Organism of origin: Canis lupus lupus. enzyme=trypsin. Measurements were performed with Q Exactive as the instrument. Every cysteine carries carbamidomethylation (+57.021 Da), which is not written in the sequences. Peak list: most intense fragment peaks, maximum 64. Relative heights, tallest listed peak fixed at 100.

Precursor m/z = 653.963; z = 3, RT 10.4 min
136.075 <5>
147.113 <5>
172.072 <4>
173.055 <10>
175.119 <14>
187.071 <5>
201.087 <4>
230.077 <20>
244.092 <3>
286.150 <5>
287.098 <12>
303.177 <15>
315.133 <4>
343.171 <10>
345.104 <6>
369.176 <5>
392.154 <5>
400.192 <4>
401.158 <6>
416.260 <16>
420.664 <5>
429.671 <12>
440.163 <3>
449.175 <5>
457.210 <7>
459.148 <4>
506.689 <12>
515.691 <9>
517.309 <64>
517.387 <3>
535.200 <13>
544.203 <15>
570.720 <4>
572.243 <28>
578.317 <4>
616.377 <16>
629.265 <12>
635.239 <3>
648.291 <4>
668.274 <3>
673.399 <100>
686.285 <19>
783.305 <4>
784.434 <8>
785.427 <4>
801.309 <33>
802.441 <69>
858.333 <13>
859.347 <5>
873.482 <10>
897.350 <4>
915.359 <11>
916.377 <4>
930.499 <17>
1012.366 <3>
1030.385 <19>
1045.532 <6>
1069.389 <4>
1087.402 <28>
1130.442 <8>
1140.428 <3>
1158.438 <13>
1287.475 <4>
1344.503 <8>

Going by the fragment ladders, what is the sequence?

Precursor neutral mass is 1958.867 Da (m/z 653.963, charge state 3+).

y series, C-terminal residue first, counted from water plus a proton (19.018):
y1 175.119: +156.101 = R
y2 303.177: +128.058 = Q
y3 416.260: +113.083 = L/I
y4 517.309: +101.049 = T
y5 616.377: +99.068 = V
y6 673.399: +57.022 = G
y7 802.441: +129.042 = E
y8 873.482: +71.041 = A
y9 930.499: +57.017 = G
y10 1045.532: +115.033 = D
From the last y ion up to MH+: 914.34 = an open gap

b series from the N-terminal end, starting value H+ (1.007):
b ion 343.171: +342.164 = maybe R + W; order not shown
b ion 400.192: +57.021 = G
b ion 457.210: +57.018 = G
b ion 572.243: +115.033 = D
b ion 629.265: +57.022 = G
b ion 686.285: +57.020 = G
b ion 801.309: +115.024 = D
b ion 858.333: +57.024 = G
b ion 915.359: +57.026 = G
b ion 1030.385: +115.026 = D
b ion 1087.402: +57.017 = G
b ion 1158.438: +71.036 = A
b ion 1287.475: +129.037 = E
b ion 1344.503: +57.028 = G

Together the steps give <342.164>GGDGGDGGDGAEGVTLQR, with each open stretch written as its mass. L is written for L/I.

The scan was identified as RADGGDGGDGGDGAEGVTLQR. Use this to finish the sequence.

342.164 = RAD (calculated 342.165)
Peptide mass: 1958.868 Da (calculated).

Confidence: 99%
Peak annotations: 173.055 (int DG), 175.119 (y1), 187.071 (int AD), 201.087 (int AE), 230.077 (int DGG), 244.092 (int ADG), 286.150 (y2-17), 287.098 (int GGDG), 303.177 (y2), 315.133 (b7^2+), 343.171 (b3), 345.104 (int DGGD), 392.154 (b9-18^2+), 400.192 (b4), 401.158 (b9^2+), 416.260 (y3), 420.664 (b10-18^2+), 429.671 (b10^2+), 449.175 (b11-18^2+), 457.210 (b5), 506.689 (b12-18^2+), 515.691 (b12^2+), 517.309 (y4), 535.200 (b13-18^2+), 544.203 (b13^2+), 570.720 (b14-18^2+), 572.243 (b6), 616.377 (y5), 629.265 (b7), 635.239 (b15-18^2+), 648.291 (precursor-17^3+), 668.274 (b8-18), 673.399 (y6), 686.285 (b8), 783.305 (b9-18), 784.434 (y7-18), 801.309 (b9), 802.441 (y7), 858.333 (b10), 873.482 (y8), 897.350 (b11-18), 915.359 (b11), 930.499 (y9), 1012.366 (b12-18), 1030.385 (b12), 1045.532 (y10), 1069.389 (b13-18), 1087.402 (b13), 1130.442 (a14), 1140.428 (b14-18), 1158.438 (b14), 1287.475 (b15), 1344.503 (b16)